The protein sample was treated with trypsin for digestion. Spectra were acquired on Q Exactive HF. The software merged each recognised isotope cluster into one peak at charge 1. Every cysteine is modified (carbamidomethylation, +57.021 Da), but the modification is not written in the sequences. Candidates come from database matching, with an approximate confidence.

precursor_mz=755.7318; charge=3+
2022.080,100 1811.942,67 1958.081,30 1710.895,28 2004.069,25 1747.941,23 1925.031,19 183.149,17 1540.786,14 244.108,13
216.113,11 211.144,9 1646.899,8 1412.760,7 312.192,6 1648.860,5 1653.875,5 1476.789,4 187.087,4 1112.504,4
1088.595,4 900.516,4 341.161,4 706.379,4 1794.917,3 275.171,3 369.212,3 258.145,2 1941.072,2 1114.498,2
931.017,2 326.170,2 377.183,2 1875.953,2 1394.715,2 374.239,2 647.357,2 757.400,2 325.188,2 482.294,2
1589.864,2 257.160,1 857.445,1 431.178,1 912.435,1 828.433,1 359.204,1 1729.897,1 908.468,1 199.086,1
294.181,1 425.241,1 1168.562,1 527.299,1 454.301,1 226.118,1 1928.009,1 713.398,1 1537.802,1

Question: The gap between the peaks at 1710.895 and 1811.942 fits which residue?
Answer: Between the peaks lies a gap of 101.047, matching threonine (T), for which the residue mass is 101.048.

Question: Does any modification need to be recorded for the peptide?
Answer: Yes, it has oxidation on M10.

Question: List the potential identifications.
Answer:
* GWPLTGIEQM[Oxidation]RPGLGGPQVQK	confident, 98%

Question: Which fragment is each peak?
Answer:
  183.149 int(PL-CO)
  211.144 int(PL)
  216.113 a2
  226.118 int(PQ)
  244.108 b2
  257.160 y2-H2O
  258.145 y2-NH3
  275.171 y2
  294.181 int(PLT-H2O)
  312.192 int(PLT)
  325.188 int(PQV)
  341.161 b3
  369.212 int(PLTG)
  374.239 y3
  482.294 int(PLTGI)
  706.379 y13(2+)
  713.398 y7
  1112.504 b10-NH3
  1394.715 y13-NH3
  1476.789 y14-CH4SO
  1540.786 y14
  1646.899 y16-CH4SO
  1653.875 y15
  1710.895 y16
  1747.941 y17-CH4SO
  1794.917 y17-NH3
  1811.942 y17
  1925.031 y18
  1958.081 y19-CH4SO
  2004.069 y19-H2O
  2022.080 y19

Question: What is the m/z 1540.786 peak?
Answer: The peak at m/z 1540.786 comes from y14, that is, the last 14 residues (EQMRPGLGGPQVQK), charge 1+.

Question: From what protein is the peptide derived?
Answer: Transcriptional corepressor LEUNIG_HOMOLOG (LUH, O48847), residues 250 to 270 (shared; other genes: 2).

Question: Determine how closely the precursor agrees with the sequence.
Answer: The calculated m/z equals 755.7318; accordingly, the error equals 0.0 ppm.